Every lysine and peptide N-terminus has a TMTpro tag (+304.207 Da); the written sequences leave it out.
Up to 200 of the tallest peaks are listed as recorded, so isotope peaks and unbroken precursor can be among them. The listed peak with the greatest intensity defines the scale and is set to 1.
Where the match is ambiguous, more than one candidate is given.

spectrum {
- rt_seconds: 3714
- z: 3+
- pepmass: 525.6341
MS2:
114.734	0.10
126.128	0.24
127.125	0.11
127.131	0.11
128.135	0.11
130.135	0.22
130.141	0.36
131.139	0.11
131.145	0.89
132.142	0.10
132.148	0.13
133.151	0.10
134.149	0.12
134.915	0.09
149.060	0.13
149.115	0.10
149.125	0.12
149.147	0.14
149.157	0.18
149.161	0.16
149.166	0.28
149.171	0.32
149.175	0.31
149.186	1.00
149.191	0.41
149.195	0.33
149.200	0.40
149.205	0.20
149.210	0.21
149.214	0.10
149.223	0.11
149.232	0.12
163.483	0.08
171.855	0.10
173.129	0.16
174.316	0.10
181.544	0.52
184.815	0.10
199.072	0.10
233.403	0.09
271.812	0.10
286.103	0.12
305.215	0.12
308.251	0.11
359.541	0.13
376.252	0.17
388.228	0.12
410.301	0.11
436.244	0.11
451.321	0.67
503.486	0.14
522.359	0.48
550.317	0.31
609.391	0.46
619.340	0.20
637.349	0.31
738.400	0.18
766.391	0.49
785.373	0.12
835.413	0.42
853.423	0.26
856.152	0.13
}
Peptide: ASSSESLSAK
Confidence: secure
Calculated mass: 1573.8808 Da | Precursor error: -0.2 ppm | Protein match: Kinase non-catalytic C-lobe domain-containing protein 1 (Kndc1, Q0KK55) | Measured neutral mass: 1573.880 Da | Residues whose order the peaks leave open: none
Explained peaks: 451.321 y1; 522.359 y2; 609.391 y3; 376.252 b1; 550.317 b3; 637.349 b4; 766.391 b5; 853.423 b6; 619.340 b4-H2O; 835.413 b6-H2O; 738.400 a5; 305.215 tag ion; 126.128 reporter ion; 127.125 reporter ion; 127.131 reporter ion; 128.135 reporter ion; 130.135 reporter ion; 130.141 reporter ion; 131.139 reporter ion; 131.145 reporter ion; 132.142 reporter ion; 132.148 reporter ion; 133.151 reporter ion; 134.149 reporter ion

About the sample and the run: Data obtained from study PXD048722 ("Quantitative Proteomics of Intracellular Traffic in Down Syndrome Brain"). The sample comes from Mus musculus. Cortex synaptic (Triton-insoluble) fraction; urea/thiourea extraction, barocycler trypsin digestion, TMTpro 16plex labelling, high-pH reversed-phase fractionation with concatenation; nanoLC C18 on Orbitrap Eclipse with FAIMS (CV -45/-60/-75), HCD MS2. Sample details: strain: Ts65Dn x B6C3F1 offspring; material: cerebral cortex synaptic fraction; extract: Triton-insoluble synaptic fraction. Proteins were digested with trypsin.